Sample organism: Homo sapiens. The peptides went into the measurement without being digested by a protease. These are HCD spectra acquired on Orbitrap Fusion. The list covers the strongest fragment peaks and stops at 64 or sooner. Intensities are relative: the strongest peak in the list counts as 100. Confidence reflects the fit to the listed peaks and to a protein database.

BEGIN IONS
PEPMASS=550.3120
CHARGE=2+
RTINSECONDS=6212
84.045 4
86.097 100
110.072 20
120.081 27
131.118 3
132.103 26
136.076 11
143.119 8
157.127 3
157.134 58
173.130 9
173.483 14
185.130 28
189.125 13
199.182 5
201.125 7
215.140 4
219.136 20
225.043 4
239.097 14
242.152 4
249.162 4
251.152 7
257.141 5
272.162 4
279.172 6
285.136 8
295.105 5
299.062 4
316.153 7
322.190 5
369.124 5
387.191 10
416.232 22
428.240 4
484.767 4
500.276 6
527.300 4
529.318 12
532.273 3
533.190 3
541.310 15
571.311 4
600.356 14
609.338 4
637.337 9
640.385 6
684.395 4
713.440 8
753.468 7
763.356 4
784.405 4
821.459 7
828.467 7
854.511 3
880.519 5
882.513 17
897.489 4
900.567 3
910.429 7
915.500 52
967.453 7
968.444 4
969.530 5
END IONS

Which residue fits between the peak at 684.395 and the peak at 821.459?
The step is 137.064; histidine (H) has residue mass 137.059 and matches it.

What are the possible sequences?
ALSDLALHFL
Confidence: confident

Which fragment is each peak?
y1 +L	132.103
y2 +F	279.172
y3 +H	416.232
y4 +L	529.318
y5 +A	600.356
y6 +L	713.440
y7 +D	828.467
y8 +S	915.500
b2 +AL	185.130
b3 +S	272.162
b4 +D	387.191
b5 +L	500.276
b6 +A	571.311
b7 +L	684.395
b8 +H	821.459
b9++ +F	484.767
y8-H2O	897.489
a2	157.134
precursor-H2O++	541.310
int(LS-CO)	173.130
int(LS)	201.125
int(LH)	251.152
int(HF-CO)	257.141
int(HF)	285.136
int(LSD)	316.153
int(ALH)	322.190
imm. L/I	86.097
imm. H	110.072
imm. F	120.081

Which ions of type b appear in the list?
b2, b3, b4, b5, b6, b7, b8 and b9.

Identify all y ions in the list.
y1, y2, y3, y4, y5, y6, y7 and y8.

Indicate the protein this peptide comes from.
T-complex protein 1 subunit delta (CCT4, P50991), residues 308 to 317.